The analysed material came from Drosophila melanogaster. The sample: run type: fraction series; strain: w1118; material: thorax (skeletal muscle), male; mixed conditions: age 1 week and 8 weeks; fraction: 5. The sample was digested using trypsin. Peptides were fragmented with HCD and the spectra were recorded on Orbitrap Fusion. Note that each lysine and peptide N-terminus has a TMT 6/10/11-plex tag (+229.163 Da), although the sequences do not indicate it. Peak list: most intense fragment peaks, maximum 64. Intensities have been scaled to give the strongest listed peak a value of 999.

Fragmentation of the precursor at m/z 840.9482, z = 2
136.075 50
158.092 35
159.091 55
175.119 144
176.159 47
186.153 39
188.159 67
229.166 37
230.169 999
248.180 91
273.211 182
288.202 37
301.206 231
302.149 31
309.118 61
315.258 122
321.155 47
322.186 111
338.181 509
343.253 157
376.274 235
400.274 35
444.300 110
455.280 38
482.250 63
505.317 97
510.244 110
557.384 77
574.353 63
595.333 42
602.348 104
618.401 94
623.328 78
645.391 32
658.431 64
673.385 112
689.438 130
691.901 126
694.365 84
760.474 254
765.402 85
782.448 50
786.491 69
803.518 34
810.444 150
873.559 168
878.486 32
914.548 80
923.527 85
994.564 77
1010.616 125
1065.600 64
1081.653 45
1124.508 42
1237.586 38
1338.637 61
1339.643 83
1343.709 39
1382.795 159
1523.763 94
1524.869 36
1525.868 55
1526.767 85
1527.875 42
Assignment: LTLTQQWQDYR
Match probability: 99%
Modifications: only the fixed ones | Calculated mass: 1679.8834 Da | Precursor mass error: -0.9 ppm | Explained intensity: 41% | Bonds covered: 8 of 10 | Species: Drosophila melanogaster | Measured neutral mass: 1679.882 Da | Stretches of unproven order: W7-D9
Annotation:
136.075 50 immonium Y
158.092 35 y1-17
159.091 55 immonium W
175.119 144 y1
176.159 47 none
186.153 39 none
188.159 67 none
229.166 37 none
230.169 999 intact tag
248.180 91 none
273.211 182 none
288.202 37 none
301.206 231 none
302.149 31 none
309.118 61 none
315.258 122 a1
321.155 47 y2-17
322.186 111 none
338.181 509 y2
343.253 157 b1
376.274 235 none
400.274 35 none
444.300 110 b2
455.280 38 none
482.250 63 none
505.317 97 none
510.244 110 none
557.384 77 b3
574.353 63 none
595.333 42 none
602.348 104 none
618.401 94 none
623.328 78 none
645.391 32 none
658.431 64 b4
673.385 112 none
689.438 130 none
691.901 126 none
694.365 84 none
760.474 254 none
765.402 85 none
782.448 50 none
786.491 69 b5
803.518 34 none
810.444 150 none
873.559 168 none
878.486 32 none
914.548 80 b6
923.527 85 none
994.564 77 none
1010.616 125 none
1065.600 64 none
1081.653 45 none
1124.508 42 y8
1237.586 38 y9
1338.637 61 y10
1339.643 83 y10 M+1
1343.709 39 b9
1382.795 159 none
1523.763 94 none
1524.869 36 none
1525.868 55 none
1526.767 85 none
1527.875 42 none